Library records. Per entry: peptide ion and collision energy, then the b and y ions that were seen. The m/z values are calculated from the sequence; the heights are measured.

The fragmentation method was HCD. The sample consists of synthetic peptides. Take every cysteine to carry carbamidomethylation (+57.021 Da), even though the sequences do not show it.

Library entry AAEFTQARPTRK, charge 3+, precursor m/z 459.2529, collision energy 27
143.081	21	b2+
272.124	4	b3+
364.730	3	y6++
428.759	5	y7++
479.283	19	y8++
501.314	2	y4+
552.817	55	y9++
617.339	100	y10++
652.857	23	y11++

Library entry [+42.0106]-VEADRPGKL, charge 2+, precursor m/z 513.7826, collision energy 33
132.102	8	y1+
260.197	5	y2+
271.129	31	b2+
285.690	6	y5++
317.218	2	y3+
342.166	2	b3+
378.722	13	y7++
414.271	12	y4+
443.243	30	y8++
448.235	2	b8++
570.372	22	y5+
613.294	13	b5+
685.399	36	y6+
756.436	81	y7+
767.368	4	b7+
885.479	100	y8+
895.463	9	b8+

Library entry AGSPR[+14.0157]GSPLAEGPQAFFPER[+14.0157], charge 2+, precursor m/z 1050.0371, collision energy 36
189.135	100	y1+
415.230	35	y3+
562.298	9	y4+
627.321	13	b7+
660.339	13	b14++
695.857	36	b15++
709.367	11	y5+
780.404	9	y6+
837.458	15	b9+
908.495	11	b10+
1005.515	17	y8+
1037.537	71	b11+
1062.537	66	y9+
1094.559	27	b12+
1191.579	16	y10+
1262.616	29	y11+
1472.753	62	y13+

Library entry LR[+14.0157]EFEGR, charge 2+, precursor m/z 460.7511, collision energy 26
175.119	10	y1+
232.140	100	y2+
284.208	5	b2+
404.209	2	y6++
413.251	6	b3+
508.251	10	y4+
560.319	7	b4+
637.294	31	y5+
689.362	100	b5+
746.383	20	b6+

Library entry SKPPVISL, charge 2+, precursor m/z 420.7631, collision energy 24
132.102	19	y1+
216.134	42	b2+
219.134	68	y2+
311.700	2	b6++
332.218	4	y3+
355.216	5	b7++
509.308	20	b5+
528.339	2	y5+
622.392	50	b6+
625.392	100	y6+
709.424	18	b7+

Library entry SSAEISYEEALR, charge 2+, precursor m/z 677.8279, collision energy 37
175.071	11	b2+
175.119	39	y1+
246.108	18	b3+
288.203	5	y2+
359.240	12	y3+
375.151	21	b4+
488.283	15	y4+
617.325	17	y5+
780.389	25	y6+
867.421	100	y7+
980.505	51	y8+
1109.547	19	y9+
1180.584	7	y10+

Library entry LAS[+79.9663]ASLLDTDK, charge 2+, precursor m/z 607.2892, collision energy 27
147.113	30	y1+
185.128	66	b2+
262.140	7	y2+
352.127	19	b3+
363.187	31	y3+
478.214	47	y4+
550.747	6	y10++
591.298	53	y5+
704.383	46	y6+
791.415	100	y7+
862.452	37	y8+
1029.450	83	y9+
1100.487	21	y10+

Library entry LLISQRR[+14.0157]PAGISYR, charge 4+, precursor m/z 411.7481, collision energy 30
175.119	5	y1+
227.175	3	b2+
425.214	3	y3+
435.578	6	y11+++
467.267	5	y8++
473.272	91	y12+++
510.967	100	y13+++
553.843	2	b10++
595.320	2	y5+
763.410	5	y7+

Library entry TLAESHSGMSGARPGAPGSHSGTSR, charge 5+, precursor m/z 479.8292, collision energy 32
175.119	7	y1+
215.139	28	b2+
262.151	1	y2+
286.176	2	b3+
322.659	27	y6++
363.199	3	y3+
366.175	4	y7++
370.848	2	y12+++
420.220	40	y4+
443.212	20	y9++
465.568	3	y15+++
478.731	1	y10++
494.578	7	y16+++
507.252	100	y5+
538.258	11	y17+++
555.768	13	y12++
557.266	26	y18+++
586.276	51	y19+++
631.963	22	y20+++
633.819	2	y13++
644.311	12	y6+
660.973	15	y21+++
697.848	13	y15++
703.987	2	y22+++
726.342	8	b7+
727.667	3	y23+++
731.343	3	y7+
741.364	38	y16++
755.857	5	b16++
783.363	1	b8+
788.365	7	y8+
806.884	6	y17++
835.395	19	y18++
878.911	25	y19++
885.417	5	y9+
1110.529	2	y12+

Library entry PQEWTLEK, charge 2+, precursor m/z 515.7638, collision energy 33
147.113	75	y1+
226.119	92	b2+
276.155	31	y2+
355.161	48	b3+
389.239	25	y3+
467.237	5	y7++
490.287	31	y4+
541.241	11	b4+
642.288	15	b5+
676.366	38	y5+
755.372	9	b6+
805.409	100	y6+
884.415	4	b7+
933.468	69	y7+

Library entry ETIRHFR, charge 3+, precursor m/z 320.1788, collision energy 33
175.119	85	y1+
230.127	21	y3++
308.177	72	y4++
322.187	100	y2+
364.719	68	y5++
415.243	34	y6++
459.246	78	y3+

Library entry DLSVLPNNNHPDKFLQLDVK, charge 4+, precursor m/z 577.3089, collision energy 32
147.113	20	y1+
229.118	37	b2+
246.181	49	y2+
316.150	12	b3+
361.208	8	y3+
369.213	5	y9+++
415.219	5	b4+
474.292	5	y4+
552.775	5	b10++
561.293	2	y14+++
593.644	82	y15+++
601.843	12	y10++
602.351	15	y5+
631.339	22	y16+++
664.362	5	y17+++
693.372	3	y18+++
715.435	6	y6+
727.394	5	y12++
784.415	12	y13++
841.436	25	y14++
862.503	8	y7+
889.963	100	y15++
946.505	15	y16++
990.598	5	y8+
1202.678	11	y10+
1339.737	3	y11+

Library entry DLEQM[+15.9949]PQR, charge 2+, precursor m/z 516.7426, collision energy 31
175.119	20	y1+
229.118	43	b2+
274.136	3	y4++
303.178	3	y2+
358.161	10	b3+
400.230	100	y3+
402.687	3	y6++
486.219	6	b4+
547.266	35	y4+
633.255	5	b5+
675.324	46	y5+
804.367	51	y6+

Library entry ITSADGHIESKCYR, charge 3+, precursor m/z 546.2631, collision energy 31
175.119	2	y1+
215.139	14	b2+
338.182	2	y2+
357.174	3	y5++
498.213	4	y3+
546.766	15	y8++
575.277	20	y9++
626.308	2	y4+
632.791	14	y10++
668.309	14	y11++
682.315	10	b7+
711.825	100	y12++
713.340	8	y5+
762.349	84	y13++
842.383	17	y6+
955.467	12	y7+
1092.526	1	y8+